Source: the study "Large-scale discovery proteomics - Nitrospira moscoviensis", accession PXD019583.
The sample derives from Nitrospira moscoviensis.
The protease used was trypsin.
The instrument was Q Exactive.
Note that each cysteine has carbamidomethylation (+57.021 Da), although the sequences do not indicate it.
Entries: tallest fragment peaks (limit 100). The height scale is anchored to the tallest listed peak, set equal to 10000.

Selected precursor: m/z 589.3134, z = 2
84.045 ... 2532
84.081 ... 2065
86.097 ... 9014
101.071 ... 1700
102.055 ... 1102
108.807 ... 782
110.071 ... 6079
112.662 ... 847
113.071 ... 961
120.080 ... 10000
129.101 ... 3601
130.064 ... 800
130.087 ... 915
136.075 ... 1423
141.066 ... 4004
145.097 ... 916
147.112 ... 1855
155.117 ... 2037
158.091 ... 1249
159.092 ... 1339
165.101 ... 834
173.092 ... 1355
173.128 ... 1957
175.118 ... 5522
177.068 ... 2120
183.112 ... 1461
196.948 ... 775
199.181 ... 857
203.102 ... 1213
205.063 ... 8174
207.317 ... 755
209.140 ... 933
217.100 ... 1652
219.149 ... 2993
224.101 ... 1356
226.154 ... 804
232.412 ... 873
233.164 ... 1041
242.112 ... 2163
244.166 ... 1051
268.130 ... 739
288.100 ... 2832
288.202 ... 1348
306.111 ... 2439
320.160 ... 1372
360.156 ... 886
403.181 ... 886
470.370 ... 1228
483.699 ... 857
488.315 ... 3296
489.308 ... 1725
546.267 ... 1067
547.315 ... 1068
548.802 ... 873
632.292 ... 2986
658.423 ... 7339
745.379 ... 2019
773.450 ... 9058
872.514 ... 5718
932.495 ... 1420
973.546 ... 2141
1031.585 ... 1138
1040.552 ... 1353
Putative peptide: M(ox)GTVDGLTVLR
Match confidence: secure
Mods: oxidation on M1; Chemical formula: C49H88N14O17S; Bond coverage: 7 of 10; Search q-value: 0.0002; Protein's organism: Nitrospira moscoviensis; Observed mass: 1176.612 Da
Marked peaks:
- 86.10: imm(L/I)
- 141.07: b2-CH4SO
- 158.09: y1-NH3
- 175.12: y1
- 177.07: a2
- 205.06: b2
- 242.11: b3-CH4SO
- 288.10: b3-H2O
- 288.20: y2
- 306.11: b3
- 488.32: y4
- 658.42: y6
- 773.45: y7
- 872.51: y8